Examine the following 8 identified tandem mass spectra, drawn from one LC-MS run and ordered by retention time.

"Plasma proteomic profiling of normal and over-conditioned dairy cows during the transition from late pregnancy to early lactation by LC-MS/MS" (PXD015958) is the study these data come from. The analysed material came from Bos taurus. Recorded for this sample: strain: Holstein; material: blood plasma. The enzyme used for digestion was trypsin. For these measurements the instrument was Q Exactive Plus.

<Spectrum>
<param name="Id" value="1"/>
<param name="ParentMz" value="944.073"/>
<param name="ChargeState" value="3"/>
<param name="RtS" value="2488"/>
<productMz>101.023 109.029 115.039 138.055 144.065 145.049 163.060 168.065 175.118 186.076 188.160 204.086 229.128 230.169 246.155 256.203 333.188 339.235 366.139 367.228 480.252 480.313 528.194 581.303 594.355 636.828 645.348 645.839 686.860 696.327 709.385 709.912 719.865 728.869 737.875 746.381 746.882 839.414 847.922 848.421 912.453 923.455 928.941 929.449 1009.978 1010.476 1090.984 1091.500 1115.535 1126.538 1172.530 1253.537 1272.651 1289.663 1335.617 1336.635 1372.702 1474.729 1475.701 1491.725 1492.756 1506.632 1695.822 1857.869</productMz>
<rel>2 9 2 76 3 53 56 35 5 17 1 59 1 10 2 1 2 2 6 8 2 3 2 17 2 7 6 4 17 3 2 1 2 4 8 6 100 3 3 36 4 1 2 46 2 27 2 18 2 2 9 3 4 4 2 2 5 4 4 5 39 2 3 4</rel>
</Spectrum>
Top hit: (tmt)-HLN(HexNAc2Hex7)DTFSAR (confidence 90%)
Molecular formula: C111[13C]4H185N18[15N]O62
Intensity explained: 70%
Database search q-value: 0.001
Observed mass: 2829.197 Da
What each peak is:
- 175.118: y(1)
- 246.155: y(2)
- 333.188: y(3)
- 480.252: y(4)
- 581.303: y(5)
- 696.327: y(6)
- 923.455: y(8)
- 367.228: b(1)
- 480.313: b(2)
- 594.355: b(3)
- 709.385: b(4)
- 229.128: y(2)-NH3
- 339.235: a(1)
- 138.055: ox HexNAc fragment
- 144.065: ox HexNAc fragment
- 168.065: ox HexNAc-2H2O
- 186.076: ox HexNAc-H2O
- 204.086: ox HexNAc
- 366.139: ox HexHexNAc
- 528.194: ox Hex2HexNAc
- 645.348: Y0^2+
- 746.882: Y1^2+
- 848.421: Y2^2+
- 929.449: Y3^2+
- 1010.476: Y4^2+
- 1091.500: Y5^2+
- 1289.663: Y0
- 1492.756: Y1
- 1695.822: Y2
- 1857.869: Y3
- 230.169: whole tag

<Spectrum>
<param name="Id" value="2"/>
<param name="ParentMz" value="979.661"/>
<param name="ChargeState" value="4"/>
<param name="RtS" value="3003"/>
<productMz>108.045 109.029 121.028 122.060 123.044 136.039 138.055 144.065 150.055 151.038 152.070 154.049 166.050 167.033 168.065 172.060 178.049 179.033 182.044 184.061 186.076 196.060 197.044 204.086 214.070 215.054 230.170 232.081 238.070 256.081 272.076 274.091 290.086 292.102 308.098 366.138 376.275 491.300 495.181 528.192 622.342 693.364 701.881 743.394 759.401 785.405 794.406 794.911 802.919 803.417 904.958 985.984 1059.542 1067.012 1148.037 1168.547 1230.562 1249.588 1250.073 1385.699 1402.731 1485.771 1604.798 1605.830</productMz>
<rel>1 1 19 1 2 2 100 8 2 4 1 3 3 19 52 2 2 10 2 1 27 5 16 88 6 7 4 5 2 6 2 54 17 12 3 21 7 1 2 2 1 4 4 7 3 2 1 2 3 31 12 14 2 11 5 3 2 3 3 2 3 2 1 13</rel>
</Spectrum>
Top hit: (tmt)-N(HexNAc4Hex5NeuAc2NeuGc1)ATQHMDK(tmt) at M+1 (confidence 90%)
Molecular formula: C148[13C]8H254N22[15N]2O88S
Intensity explained: 75%
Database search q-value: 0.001
Source protein: Hemopexin (HPX, Q3SZV7)
Residues: 241-248
Observed mass: 3914.615 Da (M+1 peak)
What each peak is:
- 376.275: y(1)
- 491.300: y(2)
- 622.342: y(3)
- 759.401: y(4)
- 1059.542: y(7)
- 138.055: ox HexNAc fragment
- 144.065: ox HexNAc fragment
- 168.065: ox HexNAc-2H2O
- 186.076: ox HexNAc-H2O
- 204.086: ox HexNAc
- 274.091: ox NeuAc-H2O
- 290.086: ox NeuGc-H2O
- 292.102: ox NeuAc
- 308.098: ox NeuGc
- 366.138: ox HexHexNAc
- 528.192: ox Hex2HexNAc
- 701.881: Y0^2+
- 803.417: Y1^2+
- 904.958: Y2^2+
- 985.984: Y3^2+
- 1067.012: Y4^2+
- 1148.037: Y5^2+
- 1605.830: Y1
- 230.170: whole tag

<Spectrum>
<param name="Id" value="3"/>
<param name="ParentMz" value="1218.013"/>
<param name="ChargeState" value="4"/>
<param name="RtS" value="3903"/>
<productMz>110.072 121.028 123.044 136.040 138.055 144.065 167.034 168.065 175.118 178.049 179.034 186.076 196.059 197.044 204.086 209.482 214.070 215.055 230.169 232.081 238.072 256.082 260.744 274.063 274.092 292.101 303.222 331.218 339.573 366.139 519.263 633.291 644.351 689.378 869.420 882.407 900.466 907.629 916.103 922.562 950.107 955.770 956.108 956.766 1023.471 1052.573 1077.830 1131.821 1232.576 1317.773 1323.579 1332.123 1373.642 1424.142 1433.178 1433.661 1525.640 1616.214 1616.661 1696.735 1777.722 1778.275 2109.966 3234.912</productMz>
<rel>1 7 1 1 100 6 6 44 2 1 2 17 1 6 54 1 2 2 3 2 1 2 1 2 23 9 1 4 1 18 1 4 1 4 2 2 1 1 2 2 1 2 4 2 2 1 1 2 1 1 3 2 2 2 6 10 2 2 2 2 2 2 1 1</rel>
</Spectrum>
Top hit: (tmt)-TPFNPN(HexNAc4Hex5NeuAc2)HTYESEFHVSQNER at M+2 (confidence 90%)
Molecular formula: C198[13C]4H305N38[15N]O99
Intensity explained: 77%
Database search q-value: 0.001
Observed mass: 4868.023 Da (M+2 peak)
What each peak is:
- 175.118: y(1)
- 633.291: y(5)
- 869.420: y(7)
- 1232.576: y(10)
- 331.218: b(1)
- 689.378: b(4)
- 900.466: b(6)
- 519.263: b(7)^2+
- 303.222: a(1)
- 138.055: ox HexNAc fragment
- 144.065: ox HexNAc fragment
- 168.065: ox HexNAc-2H2O
- 186.076: ox HexNAc-H2O
- 204.086: ox HexNAc
- 274.092: ox NeuAc-H2O
- 292.101: ox NeuAc
- 366.139: ox HexHexNAc
- 955.770: Y1^3+
- 1023.471: Y2^3+
- 1433.178: Y1^2+
- 1696.735: Y4^2+
- 110.072: Imm-H
- 230.169: whole tag
- 956.108: Y1^3+ isotope

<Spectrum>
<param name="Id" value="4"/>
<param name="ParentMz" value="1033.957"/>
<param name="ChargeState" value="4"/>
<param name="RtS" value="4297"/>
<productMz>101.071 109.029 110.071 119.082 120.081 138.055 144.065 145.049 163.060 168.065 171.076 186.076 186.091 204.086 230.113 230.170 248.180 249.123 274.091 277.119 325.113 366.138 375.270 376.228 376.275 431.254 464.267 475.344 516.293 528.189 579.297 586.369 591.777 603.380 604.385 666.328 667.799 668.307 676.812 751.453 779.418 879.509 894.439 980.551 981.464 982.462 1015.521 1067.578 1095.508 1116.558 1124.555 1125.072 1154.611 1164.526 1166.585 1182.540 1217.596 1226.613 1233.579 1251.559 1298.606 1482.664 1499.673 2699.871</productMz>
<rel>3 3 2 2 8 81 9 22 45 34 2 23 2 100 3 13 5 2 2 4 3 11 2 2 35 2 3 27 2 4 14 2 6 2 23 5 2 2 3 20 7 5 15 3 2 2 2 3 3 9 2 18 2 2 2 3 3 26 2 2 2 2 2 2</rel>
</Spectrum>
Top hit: (tmt)-FSDSLDSNSSTQFEVK(tmt) with an N-glycan of about 1882 Da, composition not settled, taking the precursor as the M+2 isotope peak (confidence 90%)
Observed mass: 4131.799 Da
What each peak is:
- 376.275: y(1)
- 475.344: y(2)
- 604.385: y(3)
- 751.453: y(4)
- 376.228: y(4)^2+
- 879.509: y(5)
- 980.551: y(6)
- 1067.578: y(7)
- 1154.611: y(8)
- 464.267: b(2)
- 579.297: b(3)
- 666.328: b(4)
- 779.418: b(5)
- 894.439: b(6)
- 981.464: b(7)
- 1095.508: b(8)
- 1182.540: b(9)
- 586.369: y(3)-H2O
- 431.254: y(5)-H2O^2+
- 1164.526: b(9)-H2O
- 1251.559: b(10)-H2O
- 138.055: ox HexNAc fragment
- 144.065: ox HexNAc fragment
- 168.065: ox HexNAc-2H2O
- 186.076: ox HexNAc-H2O
- 204.086: ox HexNAc
- 274.091: ox NeuAc-H2O
- 366.138: ox HexHexNAc
- 528.189: ox Hex2HexNAc
- 1125.072: Y0^2+
- 1226.613: Y1^2+
- 230.113: internal TQ
- 249.123: internal FE-CO
- 277.119: internal FE
- 101.071: Imm-Q
- 120.081: Imm-F
- 230.170: whole tag
- 982.462: b(7) isotope

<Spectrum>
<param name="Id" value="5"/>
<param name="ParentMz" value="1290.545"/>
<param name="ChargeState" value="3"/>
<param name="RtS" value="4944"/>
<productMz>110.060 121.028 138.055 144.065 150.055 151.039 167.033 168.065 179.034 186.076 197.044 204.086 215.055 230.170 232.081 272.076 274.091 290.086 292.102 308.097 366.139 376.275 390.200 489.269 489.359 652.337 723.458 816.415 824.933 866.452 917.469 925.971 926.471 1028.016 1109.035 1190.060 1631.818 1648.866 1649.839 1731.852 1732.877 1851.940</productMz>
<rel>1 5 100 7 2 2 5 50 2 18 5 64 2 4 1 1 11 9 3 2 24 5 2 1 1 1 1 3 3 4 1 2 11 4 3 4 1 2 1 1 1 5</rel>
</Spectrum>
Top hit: (tmt)-C(cam)VYN(HexNAc4Hex5NeuAc1NeuGc1)C(cam)SFIK(tmt) (confidence 90%)
Molecular formula: C152[13C]8H255N21[15N]2O81S2
Intensity explained: 89%
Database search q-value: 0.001
Observed mass: 3868.613 Da
What each peak is:
- 376.275: y(1)
- 489.359: y(2)
- 723.458: y(4)
- 390.200: b(1)
- 489.269: b(2)
- 652.337: b(3)
- 138.055: ox HexNAc fragment
- 144.065: ox HexNAc fragment
- 168.065: ox HexNAc-2H2O
- 186.076: ox HexNAc-H2O
- 204.086: ox HexNAc
- 274.091: ox NeuAc-H2O
- 290.086: ox NeuGc-H2O
- 292.102: ox NeuAc
- 308.097: ox NeuGc
- 366.139: ox HexHexNAc
- 824.933: Y0^2+
- 926.471: Y1^2+
- 1028.016: Y2^2+
- 1109.035: Y3^2+
- 1190.060: Y4^2+
- 1648.866: Y0
- 1851.940: Y1
- 230.170: whole tag

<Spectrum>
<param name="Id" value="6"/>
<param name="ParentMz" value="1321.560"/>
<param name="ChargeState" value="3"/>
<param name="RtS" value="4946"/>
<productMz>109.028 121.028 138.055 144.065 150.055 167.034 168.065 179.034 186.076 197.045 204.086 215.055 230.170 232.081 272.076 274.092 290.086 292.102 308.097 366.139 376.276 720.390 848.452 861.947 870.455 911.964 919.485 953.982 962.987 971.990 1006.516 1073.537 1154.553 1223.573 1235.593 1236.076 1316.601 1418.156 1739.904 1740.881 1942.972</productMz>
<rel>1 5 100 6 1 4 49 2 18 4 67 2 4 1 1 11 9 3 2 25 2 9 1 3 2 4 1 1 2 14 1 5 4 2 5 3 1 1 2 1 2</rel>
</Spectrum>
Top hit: (tmt)-FGN(HexNAc4Hex5NeuAc1NeuGc1)WSAQPSC(cam)K(tmt) at M+2 (confidence 90%)
Molecular formula: C156[13C]8H256N24[15N]2O83S
Intensity explained: 89%
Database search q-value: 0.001
Source protein: Beta-2-glycoprotein 1 (APOH, P17690)
Residues: 251-261
Observed mass: 3961.658 Da (M+2 peak)
What each peak is:
- 376.276: y(1)
- 720.390: y(4)
- 848.452: y(5)
- 919.485: y(6)
- 1006.516: y(7)
- 138.055: ox HexNAc fragment
- 144.065: ox HexNAc fragment
- 168.065: ox HexNAc-2H2O
- 186.076: ox HexNAc-H2O
- 204.086: ox HexNAc
- 274.092: ox NeuAc-H2O
- 290.086: ox NeuGc-H2O
- 292.102: ox NeuAc
- 308.097: ox NeuGc
- 366.139: ox HexHexNAc
- 870.455: Y0^2+
- 971.990: Y1^2+
- 1073.537: Y2^2+
- 1154.553: Y3^2+
- 1316.601: Y5^2+
- 1739.904: Y0
- 1942.972: Y1
- 230.170: whole tag

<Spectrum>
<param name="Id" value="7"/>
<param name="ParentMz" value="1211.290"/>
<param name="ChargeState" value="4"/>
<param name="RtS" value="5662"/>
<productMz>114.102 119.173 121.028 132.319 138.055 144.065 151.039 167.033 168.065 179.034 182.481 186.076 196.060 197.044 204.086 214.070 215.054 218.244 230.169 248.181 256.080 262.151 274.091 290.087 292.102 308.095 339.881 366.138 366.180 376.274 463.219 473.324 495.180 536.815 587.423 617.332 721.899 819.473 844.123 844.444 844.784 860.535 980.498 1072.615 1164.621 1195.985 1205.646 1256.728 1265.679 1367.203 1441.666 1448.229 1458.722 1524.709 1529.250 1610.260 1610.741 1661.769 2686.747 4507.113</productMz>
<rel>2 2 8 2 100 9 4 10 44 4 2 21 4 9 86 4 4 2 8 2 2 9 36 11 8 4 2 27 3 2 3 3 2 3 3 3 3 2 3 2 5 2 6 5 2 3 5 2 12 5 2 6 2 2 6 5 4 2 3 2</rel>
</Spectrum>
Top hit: (tmt)-K(tmt)LC(cam)PDC(cam)PLLAPLNDSR carrying about 2515 Da of N-glycan of unsettled composition (confidence 90%)
Observed mass: 4841.131 Da
What each peak is:
- 262.151: y(2)
- 587.423: b(1)
- 860.535: b(3)
- 1072.615: b(5)
- 536.815: b(5)^2+
- 721.899: b(8)^2+
- 1610.741: y(14)-NH3
- 138.055: ox HexNAc fragment
- 144.065: ox HexNAc fragment
- 168.065: ox HexNAc-2H2O
- 186.076: ox HexNAc-H2O
- 204.086: ox HexNAc
- 366.138: ox HexHexNAc
- 844.123: Y1^3+
- 1265.679: Y1^2+
- 1367.203: Y2^2+
- 1448.229: Y3^2+
- 1529.250: Y4^2+
- 230.169: whole tag

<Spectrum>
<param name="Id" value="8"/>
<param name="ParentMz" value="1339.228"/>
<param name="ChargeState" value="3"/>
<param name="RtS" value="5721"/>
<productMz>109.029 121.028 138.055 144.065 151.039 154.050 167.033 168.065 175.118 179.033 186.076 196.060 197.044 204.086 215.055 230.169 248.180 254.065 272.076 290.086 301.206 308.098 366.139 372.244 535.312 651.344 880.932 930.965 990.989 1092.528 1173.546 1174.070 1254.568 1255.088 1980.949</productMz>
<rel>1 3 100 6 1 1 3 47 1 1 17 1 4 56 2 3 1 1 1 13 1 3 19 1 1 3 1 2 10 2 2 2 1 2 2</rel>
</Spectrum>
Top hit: (tmt)-AAYYN(HexNAc4Hex5NeuGc2)LSDEISFR at M+1 (confidence 90%)
Molecular formula: C162[13C]4H257N24[15N]O88
Intensity explained: 89%
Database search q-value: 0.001
Observed mass: 4014.662 Da (M+1 peak)
What each peak is:
- 175.118: y(1)
- 651.344: y(5)
- 301.206: b(1)
- 372.244: b(2)
- 138.055: ox HexNAc fragment
- 144.065: ox HexNAc fragment
- 168.065: ox HexNAc-2H2O
- 186.076: ox HexNAc-H2O
- 204.086: ox HexNAc
- 290.086: ox NeuGc-H2O
- 308.098: ox NeuGc
- 366.139: ox HexHexNAc
- 990.989: Y1^2+
- 1092.528: Y2^2+
- 1173.546: Y3^2+
- 230.169: whole tag